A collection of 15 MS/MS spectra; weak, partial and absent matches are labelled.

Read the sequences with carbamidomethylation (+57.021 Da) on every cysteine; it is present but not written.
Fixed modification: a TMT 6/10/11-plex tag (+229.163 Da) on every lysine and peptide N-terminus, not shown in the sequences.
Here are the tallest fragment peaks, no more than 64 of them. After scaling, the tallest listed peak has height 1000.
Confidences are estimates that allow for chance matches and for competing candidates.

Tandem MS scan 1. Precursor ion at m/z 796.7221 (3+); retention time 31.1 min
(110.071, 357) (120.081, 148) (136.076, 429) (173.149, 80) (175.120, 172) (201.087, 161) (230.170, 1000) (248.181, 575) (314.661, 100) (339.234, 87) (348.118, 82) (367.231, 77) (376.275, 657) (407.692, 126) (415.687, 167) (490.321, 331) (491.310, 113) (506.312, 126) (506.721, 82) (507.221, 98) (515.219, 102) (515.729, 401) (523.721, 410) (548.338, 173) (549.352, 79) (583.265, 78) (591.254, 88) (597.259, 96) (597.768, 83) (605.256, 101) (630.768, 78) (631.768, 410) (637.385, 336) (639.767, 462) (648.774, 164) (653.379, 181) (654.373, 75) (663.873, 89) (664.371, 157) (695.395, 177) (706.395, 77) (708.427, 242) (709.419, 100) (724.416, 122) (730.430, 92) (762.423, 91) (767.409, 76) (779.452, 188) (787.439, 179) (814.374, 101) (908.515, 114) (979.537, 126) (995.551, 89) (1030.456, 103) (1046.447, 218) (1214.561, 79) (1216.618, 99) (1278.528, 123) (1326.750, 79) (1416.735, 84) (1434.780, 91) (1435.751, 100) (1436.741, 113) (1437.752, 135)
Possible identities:
  HM[Dioxidation]NADTDYSIAEAAFNK: 0.85
Peak annotations:
  376.28 y1+
  490.32 y2+
  637.39 y3+
  708.43 y4+
  779.45 y5+
  908.52 y6+
  979.54 y7+
  367.23 b1+
  415.69 b5++
  1046.45 b7+
  523.72 b7++
  605.26 b8++
  648.77 b9++
  762.42 y5-NH3+
  515.22 b7-NH3++
  1278.53 b9-H2O+
  639.77 b9-H2O++
  339.23 a1+
  201.09 internal-AE
  110.07 imm H
  120.08 imm F
  136.08 imm Y
  230.17 whole tag

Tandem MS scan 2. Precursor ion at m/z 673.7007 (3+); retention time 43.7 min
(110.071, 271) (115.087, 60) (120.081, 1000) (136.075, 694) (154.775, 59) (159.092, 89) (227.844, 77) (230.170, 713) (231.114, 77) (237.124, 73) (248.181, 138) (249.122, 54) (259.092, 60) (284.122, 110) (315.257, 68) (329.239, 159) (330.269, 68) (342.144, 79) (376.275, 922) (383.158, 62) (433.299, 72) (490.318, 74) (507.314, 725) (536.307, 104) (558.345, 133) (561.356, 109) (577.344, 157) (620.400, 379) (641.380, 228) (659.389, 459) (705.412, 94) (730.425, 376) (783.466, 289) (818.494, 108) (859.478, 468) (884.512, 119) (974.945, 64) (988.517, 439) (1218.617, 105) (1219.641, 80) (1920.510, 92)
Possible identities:
  VTAGTAEEFTYIMK: 0.99
Peak annotations:
  376.28 y1+
  507.31 y2+
  620.40 y3+
  783.47 y4+
  884.51 y5+
  329.24 b1+
  558.35 b4+
  659.39 b5+
  730.43 b6+
  859.48 b7+
  988.52 b8+
  641.38 b5-H2O+
  1218.62 b10-H2O+
  231.11 internal-FT-H2O
  249.12 internal-FT
  259.09 internal-EE
  120.08 imm F
  136.08 imm Y
  230.17 whole tag

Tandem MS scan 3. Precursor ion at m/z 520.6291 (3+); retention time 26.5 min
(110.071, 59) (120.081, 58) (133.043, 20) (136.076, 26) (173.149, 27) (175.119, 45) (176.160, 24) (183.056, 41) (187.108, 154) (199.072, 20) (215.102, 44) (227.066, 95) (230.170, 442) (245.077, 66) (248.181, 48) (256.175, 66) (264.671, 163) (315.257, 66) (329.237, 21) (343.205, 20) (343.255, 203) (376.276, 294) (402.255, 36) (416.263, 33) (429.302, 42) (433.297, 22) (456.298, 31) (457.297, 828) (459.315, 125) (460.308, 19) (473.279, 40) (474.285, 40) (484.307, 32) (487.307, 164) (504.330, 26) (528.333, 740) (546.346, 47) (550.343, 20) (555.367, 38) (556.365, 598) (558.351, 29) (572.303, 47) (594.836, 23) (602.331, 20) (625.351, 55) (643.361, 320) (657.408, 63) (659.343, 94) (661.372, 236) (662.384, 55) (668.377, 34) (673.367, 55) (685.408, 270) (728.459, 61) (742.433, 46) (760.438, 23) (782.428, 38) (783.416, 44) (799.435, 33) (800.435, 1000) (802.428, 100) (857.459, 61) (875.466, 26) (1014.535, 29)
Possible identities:
  LNVEDVDST[Dehydrated]K: 0.90
Peak annotations:
  376.28 y1+
  459.32 y2+
  546.35 y3+
  661.37 y4+
  760.44 y5+
  875.47 y6+
  343.26 b1+
  457.30 b2+
  556.37 b3+
  685.41 b4+
  800.44 b5+
  1014.54 b7+
  528.33 y3-H2O+
  264.67 y3-H2O++
  643.36 y4-H2O+
  742.43 y5-H2O+
  857.46 y6-H2O+
  668.38 b4-NH3+
  782.43 b5-H2O+
  783.42 b5-NH3+
  315.26 a1+
  429.30 a2+
  187.11 internal-DV-CO
  215.10 internal-DV
  227.07 internal-ED-H2O
  245.08 internal-ED
  230.17 whole tag

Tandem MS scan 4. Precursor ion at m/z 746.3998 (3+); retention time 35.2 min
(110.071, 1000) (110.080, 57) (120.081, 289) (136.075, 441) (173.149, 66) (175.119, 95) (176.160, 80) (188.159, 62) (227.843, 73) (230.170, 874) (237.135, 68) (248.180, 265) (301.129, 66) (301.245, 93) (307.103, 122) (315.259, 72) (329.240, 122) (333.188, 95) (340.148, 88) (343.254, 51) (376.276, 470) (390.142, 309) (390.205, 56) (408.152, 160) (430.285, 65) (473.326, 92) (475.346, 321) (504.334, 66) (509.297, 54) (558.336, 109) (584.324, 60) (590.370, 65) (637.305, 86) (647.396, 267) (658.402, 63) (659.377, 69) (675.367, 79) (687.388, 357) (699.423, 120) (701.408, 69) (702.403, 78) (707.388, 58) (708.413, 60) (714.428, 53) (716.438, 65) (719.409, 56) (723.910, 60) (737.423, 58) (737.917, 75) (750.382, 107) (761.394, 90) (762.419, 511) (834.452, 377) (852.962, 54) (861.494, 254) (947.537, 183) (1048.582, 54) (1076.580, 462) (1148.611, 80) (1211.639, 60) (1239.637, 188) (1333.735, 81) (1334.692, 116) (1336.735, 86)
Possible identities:
  VTQEFLEYHVN[Deamidated]GDVK: 0.99
Peak annotations:
  376.28 y1+
  475.35 y2+
  590.37 y3+
  647.40 y4+
  762.42 y5+
  861.49 y6+
  329.24 b1+
  430.29 b2+
  558.34 b3+
  687.39 b4+
  834.45 b5+
  947.54 b6+
  1076.58 b7+
  1239.64 b8+
  637.31 y9-NH3++
  301.25 a1+
  1048.58 a7+
  237.14 internal-HV
  301.13 internal-YH
  390.21 internal-EFL
  110.07 imm H
  120.08 imm F
  136.08 imm Y
  230.17 whole tag

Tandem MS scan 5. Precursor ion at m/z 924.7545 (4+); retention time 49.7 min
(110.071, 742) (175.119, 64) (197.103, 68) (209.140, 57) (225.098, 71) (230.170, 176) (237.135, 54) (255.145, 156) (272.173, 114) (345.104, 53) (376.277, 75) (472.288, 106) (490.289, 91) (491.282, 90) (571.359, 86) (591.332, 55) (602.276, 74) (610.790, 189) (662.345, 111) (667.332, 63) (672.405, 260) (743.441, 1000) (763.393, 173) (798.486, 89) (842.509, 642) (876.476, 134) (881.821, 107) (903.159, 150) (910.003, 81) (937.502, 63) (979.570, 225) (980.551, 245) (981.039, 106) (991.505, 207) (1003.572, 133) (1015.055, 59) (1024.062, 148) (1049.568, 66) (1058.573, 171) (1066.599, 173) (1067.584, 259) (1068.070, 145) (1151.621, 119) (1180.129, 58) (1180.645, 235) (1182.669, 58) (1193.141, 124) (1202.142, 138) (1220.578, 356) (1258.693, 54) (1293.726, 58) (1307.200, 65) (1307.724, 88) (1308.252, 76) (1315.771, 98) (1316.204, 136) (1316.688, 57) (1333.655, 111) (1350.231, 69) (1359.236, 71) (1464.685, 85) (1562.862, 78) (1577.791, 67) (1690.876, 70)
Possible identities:
  VVEGPREVEVVASTAAGAPAQRAQSLEPYGTGLR as its M+1 isotope: 0.30
Peak annotations:
  175.12 y1+
  1350.23 y27++
  1562.86 b13-H2O+
  230.17 whole tag

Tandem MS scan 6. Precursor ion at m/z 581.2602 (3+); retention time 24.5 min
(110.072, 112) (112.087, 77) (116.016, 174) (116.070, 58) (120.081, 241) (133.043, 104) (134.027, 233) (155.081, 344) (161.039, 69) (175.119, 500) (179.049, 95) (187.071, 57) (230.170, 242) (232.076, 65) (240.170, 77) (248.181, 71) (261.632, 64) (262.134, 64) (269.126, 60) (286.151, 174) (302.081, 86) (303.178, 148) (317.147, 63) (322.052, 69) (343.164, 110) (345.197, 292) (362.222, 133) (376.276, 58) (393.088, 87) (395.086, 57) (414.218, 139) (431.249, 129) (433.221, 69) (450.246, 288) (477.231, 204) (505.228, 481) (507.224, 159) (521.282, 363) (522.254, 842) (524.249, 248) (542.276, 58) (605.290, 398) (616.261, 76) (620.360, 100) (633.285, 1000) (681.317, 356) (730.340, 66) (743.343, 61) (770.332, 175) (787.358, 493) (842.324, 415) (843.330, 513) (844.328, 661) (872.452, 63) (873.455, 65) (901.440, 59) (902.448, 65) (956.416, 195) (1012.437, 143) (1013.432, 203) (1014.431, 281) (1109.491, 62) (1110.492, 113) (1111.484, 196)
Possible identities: unknown

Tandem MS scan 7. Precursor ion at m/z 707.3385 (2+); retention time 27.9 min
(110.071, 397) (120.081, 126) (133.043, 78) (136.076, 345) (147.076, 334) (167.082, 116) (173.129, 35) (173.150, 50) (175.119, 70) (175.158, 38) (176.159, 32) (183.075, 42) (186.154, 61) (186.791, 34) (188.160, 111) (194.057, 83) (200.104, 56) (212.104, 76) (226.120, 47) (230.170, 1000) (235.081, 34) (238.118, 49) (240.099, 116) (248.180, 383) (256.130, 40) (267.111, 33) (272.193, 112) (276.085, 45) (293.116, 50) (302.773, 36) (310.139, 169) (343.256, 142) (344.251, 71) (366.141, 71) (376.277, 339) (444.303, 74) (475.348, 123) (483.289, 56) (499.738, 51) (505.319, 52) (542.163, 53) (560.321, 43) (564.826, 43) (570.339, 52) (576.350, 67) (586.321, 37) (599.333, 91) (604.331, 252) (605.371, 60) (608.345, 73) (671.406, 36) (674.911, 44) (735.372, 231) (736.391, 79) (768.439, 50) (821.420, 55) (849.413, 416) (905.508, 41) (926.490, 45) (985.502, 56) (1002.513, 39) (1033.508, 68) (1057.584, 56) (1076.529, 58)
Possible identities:
  ITCMNPSAYQ: 0.99
Peak annotations:
  147.08 y1+
  310.14 y2+
  343.26 b1+
  444.30 b2+
  604.33 b3+
  735.37 b4+
  849.41 b5+
  1033.51 b7+
  293.12 y2-NH3+
  586.32 b3-H2O+
  821.42 a5+
  238.12 internal-PSA-H2O
  256.13 internal-PSA
  133.04 imm C(cam)
  136.08 imm Y
  230.17 whole tag

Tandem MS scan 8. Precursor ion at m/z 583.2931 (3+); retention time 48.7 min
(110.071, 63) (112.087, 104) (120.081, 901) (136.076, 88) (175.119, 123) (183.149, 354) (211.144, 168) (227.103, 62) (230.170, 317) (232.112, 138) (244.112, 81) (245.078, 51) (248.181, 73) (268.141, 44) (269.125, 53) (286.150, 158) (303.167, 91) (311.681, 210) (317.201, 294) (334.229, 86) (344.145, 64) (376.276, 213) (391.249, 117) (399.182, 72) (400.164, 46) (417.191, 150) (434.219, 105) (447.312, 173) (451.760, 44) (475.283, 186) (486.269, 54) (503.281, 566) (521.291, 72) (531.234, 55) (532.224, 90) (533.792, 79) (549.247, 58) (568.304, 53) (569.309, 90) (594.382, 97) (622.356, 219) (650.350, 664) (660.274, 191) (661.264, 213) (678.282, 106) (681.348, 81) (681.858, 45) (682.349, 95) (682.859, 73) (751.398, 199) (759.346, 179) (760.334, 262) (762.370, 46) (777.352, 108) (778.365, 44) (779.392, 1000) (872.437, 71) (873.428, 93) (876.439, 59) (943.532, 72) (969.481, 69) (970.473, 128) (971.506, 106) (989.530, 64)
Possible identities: unassigned

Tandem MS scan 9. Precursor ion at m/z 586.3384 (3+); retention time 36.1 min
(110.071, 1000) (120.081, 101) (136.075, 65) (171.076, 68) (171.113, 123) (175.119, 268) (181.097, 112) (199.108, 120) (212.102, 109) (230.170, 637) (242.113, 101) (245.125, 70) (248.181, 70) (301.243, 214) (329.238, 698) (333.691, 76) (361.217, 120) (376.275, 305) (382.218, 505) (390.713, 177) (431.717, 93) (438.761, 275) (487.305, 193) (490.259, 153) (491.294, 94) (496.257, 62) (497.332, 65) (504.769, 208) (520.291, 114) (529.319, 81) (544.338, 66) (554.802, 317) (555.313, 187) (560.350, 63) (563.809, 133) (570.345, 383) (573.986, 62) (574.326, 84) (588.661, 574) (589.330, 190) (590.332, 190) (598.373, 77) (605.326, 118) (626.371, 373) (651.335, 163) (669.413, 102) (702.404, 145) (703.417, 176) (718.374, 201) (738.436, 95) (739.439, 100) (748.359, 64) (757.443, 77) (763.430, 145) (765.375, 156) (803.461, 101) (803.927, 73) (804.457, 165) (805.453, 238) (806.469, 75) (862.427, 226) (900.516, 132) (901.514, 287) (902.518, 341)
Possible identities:
  VP[Oxidation]QVSTPTLVEVSR: 0.75
Peak annotations:
  175.12 y1+
  361.22 y3+
  490.26 y4+
  589.33 y5+
  803.46 y7+
  900.52 y8+
  329.24 b1+
  570.35 b3+
  669.41 b4+
  245.13 y2-NH3+
  738.44 b5-H2O+
  301.24 a1+
  230.17 whole tag

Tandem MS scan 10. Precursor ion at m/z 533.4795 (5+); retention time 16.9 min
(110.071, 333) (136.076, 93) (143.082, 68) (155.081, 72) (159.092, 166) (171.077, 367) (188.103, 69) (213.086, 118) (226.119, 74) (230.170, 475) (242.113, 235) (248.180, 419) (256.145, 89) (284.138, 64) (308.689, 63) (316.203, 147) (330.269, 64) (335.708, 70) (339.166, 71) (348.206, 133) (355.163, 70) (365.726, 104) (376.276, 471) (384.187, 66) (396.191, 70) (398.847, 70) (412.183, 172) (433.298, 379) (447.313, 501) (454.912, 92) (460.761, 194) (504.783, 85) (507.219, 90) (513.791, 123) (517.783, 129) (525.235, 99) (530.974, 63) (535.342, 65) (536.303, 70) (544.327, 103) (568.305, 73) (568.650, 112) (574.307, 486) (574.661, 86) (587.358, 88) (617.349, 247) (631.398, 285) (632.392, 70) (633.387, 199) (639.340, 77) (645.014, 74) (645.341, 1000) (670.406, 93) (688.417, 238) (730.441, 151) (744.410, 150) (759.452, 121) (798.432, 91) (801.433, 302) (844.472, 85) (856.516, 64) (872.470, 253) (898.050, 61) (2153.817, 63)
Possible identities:
  GETGAVGAP[Oxidation]GAP[Oxidation]GPP[Oxidation]GSP[Oxidation]GPAGPTGK: 0.30
Peak annotations:
  376.28 y1+
  433.30 y2+
  631.40 y4+
  316.20 y4++
  688.42 y5+
  759.45 y6+
  856.52 y7+
  513.79 y9++
  574.31 b4+
  645.34 b5+
  744.41 b6+
  801.43 b7+
  872.47 b8+
  670.41 y5-H2O+
  335.71 y5-H2O++
  504.78 y9-H2O++
  617.35 a5+
  844.47 a8+
  226.12 internal-GPA
  242.11 internal-GAP[Oxidation]
  339.17 internal-AP[Oxidation]GP
  355.16 internal-P[Oxidation]GAP[Oxidation]
  396.19 internal-P[Oxidation]GPAG
  412.18 internal-P[Oxidation]GAP[Oxidation]G
  525.24 internal-P[Oxidation]GPP[Oxidation]GS
  230.17 whole tag

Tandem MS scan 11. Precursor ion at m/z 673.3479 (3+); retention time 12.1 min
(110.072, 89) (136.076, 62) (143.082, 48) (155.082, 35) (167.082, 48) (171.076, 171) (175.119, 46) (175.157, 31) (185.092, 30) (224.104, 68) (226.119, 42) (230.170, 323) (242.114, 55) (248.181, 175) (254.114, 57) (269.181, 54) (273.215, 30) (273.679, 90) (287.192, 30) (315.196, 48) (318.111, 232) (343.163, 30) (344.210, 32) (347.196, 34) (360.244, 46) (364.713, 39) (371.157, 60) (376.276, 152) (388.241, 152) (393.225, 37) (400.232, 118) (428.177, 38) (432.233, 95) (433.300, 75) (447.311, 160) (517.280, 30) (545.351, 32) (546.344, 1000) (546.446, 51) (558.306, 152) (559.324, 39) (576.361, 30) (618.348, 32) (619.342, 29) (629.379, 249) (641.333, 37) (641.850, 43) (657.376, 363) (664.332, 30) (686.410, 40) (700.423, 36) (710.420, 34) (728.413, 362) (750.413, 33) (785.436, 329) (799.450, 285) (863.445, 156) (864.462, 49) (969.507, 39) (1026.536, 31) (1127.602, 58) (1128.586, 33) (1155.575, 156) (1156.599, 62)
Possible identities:
  GTP[Oxidation]GVAGPSGEP[Oxidation]GM[Oxidation]P[Oxidation]GK: 0.75
Peak annotations:
  376.28 y1+
  433.30 y2+
  546.34 y3+
  273.68 y3++
  347.20 y4++
  750.41 y5+
  863.45 y6+
  432.23 y6++
  287.19 b1+
  388.24 b2+
  558.31 b4+
  657.38 b5+
  728.41 b6+
  785.44 b7+
  969.51 b9+
  1026.54 b10+
  1155.58 b11+
  315.20 y4-CH4SO++
  799.45 y6-CH4SO+
  400.23 y6-CH4SO++
  864.46 b8-H2O+
  360.24 a2+
  629.38 a5+
  700.42 a6+
  143.08 internal-P[Oxidation]G-CO
  155.08 internal-GP
  167.08 internal-PS-H2O
  171.08 internal-P[Oxidation]G
  185.09 internal-PS
  224.10 internal-GPS-H2O
  226.12 internal-AGP
  242.11 internal-GPS
  318.11 internal-P[Oxidation]GM[Oxidation]
  371.16 internal-PSGE
  230.17 whole tag

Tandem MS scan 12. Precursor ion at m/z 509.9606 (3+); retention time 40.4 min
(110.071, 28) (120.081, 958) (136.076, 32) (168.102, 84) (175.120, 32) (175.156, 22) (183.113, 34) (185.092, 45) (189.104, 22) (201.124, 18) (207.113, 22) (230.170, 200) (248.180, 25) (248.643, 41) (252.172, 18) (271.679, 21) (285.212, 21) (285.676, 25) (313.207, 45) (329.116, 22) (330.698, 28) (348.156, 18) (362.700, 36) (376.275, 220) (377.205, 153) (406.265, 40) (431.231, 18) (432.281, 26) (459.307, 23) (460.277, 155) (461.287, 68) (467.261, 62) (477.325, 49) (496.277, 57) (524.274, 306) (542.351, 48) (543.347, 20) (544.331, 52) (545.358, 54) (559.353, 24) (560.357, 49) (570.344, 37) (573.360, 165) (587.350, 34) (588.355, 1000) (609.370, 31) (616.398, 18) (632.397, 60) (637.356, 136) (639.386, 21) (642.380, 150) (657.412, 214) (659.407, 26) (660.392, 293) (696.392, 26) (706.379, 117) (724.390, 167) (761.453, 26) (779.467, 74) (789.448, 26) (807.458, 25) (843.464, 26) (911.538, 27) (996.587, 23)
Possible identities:
  M[Oxidation]FLSFPT[Dehydrated]TK: 0.85
  M[Oxidation]FLSFPTT[Dehydrated]K: 0.05
These differ only in where the modification sits.
Peak annotations for the first candidate:
  376.28 y1+
  477.33 y2+
  560.36 y3+
  657.41 y4+
  377.21 b1+
  524.27 b2+
  637.36 b3+
  724.39 b4+
  459.31 y2-H2O+
  542.35 y3-H2O+
  271.68 y3-H2O++
  460.28 b2-CH4SO+
  573.36 b3-CH4SO+
  660.39 b4-CH4SO+
  706.38 b4-H2O+
  807.46 b5-CH4SO+
  496.28 a2+
  696.39 a4+
  183.11 internal-LS-H2O
  185.09 internal-T[Dehydrated]T
  201.12 internal-LS
  120.08 imm F
  230.17 whole tag

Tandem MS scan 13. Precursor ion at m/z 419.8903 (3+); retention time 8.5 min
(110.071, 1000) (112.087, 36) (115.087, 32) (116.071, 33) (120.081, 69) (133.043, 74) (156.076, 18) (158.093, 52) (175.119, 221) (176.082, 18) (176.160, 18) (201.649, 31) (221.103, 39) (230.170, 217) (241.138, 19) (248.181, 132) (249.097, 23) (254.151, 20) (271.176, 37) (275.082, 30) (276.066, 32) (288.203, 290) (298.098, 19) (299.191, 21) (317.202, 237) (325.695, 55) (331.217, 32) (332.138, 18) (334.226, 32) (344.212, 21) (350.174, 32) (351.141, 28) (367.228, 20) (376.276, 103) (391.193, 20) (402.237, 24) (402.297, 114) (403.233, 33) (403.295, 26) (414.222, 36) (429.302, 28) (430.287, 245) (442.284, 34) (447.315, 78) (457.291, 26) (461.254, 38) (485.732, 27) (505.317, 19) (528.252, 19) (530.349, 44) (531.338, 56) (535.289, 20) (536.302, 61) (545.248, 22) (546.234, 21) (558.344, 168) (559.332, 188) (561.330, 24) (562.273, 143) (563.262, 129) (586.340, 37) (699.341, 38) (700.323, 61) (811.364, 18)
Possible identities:
  SIQHCN[Deamidated]IR: 0.99
Peak annotations:
  175.12 y1+
  288.20 y2+
  403.23 y3+
  563.26 y4+
  700.32 y5+
  317.20 b1+
  430.29 b2+
  558.34 b3+
  485.73 b6++
  158.09 y1-NH3+
  271.18 y2-NH3+
  545.25 y4-H2O+
  546.23 y4-NH3+
  530.35 a3+
  276.07 internal-CN[Deamidated]
  298.10 internal-HC
  110.07 imm H
  112.09 imm R-NH3
  133.04 imm C(cam)
  230.17 whole tag

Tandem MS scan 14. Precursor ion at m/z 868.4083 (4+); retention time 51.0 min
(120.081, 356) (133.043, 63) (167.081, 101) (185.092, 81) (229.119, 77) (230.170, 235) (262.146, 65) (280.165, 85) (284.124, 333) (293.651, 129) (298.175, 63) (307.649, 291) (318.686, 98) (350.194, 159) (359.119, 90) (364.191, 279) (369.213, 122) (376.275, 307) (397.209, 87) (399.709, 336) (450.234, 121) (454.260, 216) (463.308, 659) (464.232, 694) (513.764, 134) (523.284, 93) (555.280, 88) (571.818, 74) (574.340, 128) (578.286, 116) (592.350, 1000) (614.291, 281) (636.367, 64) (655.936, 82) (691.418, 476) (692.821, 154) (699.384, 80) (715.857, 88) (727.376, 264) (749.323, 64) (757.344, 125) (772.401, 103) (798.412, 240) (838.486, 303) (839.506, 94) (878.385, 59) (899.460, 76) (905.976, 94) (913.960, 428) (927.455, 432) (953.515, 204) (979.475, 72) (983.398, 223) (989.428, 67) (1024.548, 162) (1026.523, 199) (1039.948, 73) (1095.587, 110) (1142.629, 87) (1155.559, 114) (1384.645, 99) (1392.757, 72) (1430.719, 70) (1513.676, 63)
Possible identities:
  SHCIAEVENDEMPADLPSLAADFVESK, carrying a calcium ion in place of two protons (+37.947 Da) at an undetermined site: 0.90
Peak annotations:
  376.28 y1+
  463.31 y2+
  592.35 y3+
  691.42 y4+
  838.49 y5+
  953.52 y6+
  1024.55 y7+
  1095.59 y8+
  1392.76 y11+
  913.96 y15++
  979.48 y16++
  454.26 b2+
  614.29 b3+
  307.65 b3++
  727.38 b4+
  364.19 b4++
  798.41 b5+
  399.71 b5++
  927.46 b6+
  464.23 b6++
  1026.52 b7+
  513.76 b7++
  1155.56 b8+
  578.29 b8++
  1384.65 b10+
  692.82 b10++
  1513.68 b11+
  757.34 b11++
  983.40 b15++
  574.34 y3-H2O+
  699.38 a4+
  899.46 a6+
  167.08 internal-PS-H2O
  185.09 internal-PS
  229.12 internal-EV
  280.17 internal-LPS-H2O
  298.18 internal-LPS
  359.12 internal-END
  369.21 internal-PSLA
  555.28 internal-PSLAAD
  120.08 imm F
  133.04 imm C(cam)
  230.17 whole tag

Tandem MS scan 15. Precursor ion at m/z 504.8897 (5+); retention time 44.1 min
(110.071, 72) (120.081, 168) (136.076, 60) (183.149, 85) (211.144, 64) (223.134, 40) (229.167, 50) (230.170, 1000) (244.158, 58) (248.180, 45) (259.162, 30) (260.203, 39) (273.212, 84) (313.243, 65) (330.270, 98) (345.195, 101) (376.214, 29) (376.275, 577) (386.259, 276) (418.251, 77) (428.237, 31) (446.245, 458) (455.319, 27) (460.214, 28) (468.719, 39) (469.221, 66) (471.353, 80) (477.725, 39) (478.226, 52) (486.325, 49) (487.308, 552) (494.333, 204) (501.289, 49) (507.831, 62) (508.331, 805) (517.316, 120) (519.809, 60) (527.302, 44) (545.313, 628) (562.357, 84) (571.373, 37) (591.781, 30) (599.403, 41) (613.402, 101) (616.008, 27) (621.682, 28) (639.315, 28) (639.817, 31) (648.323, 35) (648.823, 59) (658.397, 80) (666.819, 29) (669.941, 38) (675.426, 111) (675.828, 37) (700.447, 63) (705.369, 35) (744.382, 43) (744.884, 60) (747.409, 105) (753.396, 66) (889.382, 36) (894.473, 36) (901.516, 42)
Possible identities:
  DTVIKPLLVEPEGLEK with an iron(III) ion in place of three protons (+52.911 Da) (unlocalised): 0.90
Peak annotations:
  376.28 y1+
  675.43 y4+
  901.52 y6+
  591.78 y8++
  648.32 y9++
  753.40 y11++
  621.68 y12+++
  345.20 b1+
  446.25 b2+
  545.31 b3+
  658.40 b4+
  508.33 b5++
  613.40 b7++
  669.94 b8++
  487.31 y2-H2O+
  244.16 y2-H2O++
  639.32 y9-H2O++
  744.38 y11-H2O++
  744.88 y11-NH3++
  428.24 b2-H2O+
  527.30 b3-H2O+
  418.25 a2+
  517.32 a3+
  501.29 precursor-H2O^5
  183.15 internal-PL-CO
  211.14 internal-PL
  455.32 internal-KP
  471.35 internal-IK
  230.17 whole tag
  639.82 y9-H2O++ isotope

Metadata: Organism(s): Homo sapiens. Sample conditions: material: vitreous humor. The proteins were cleaved with trypsin. Acquisition: HCD on Orbitrap Exploris 480.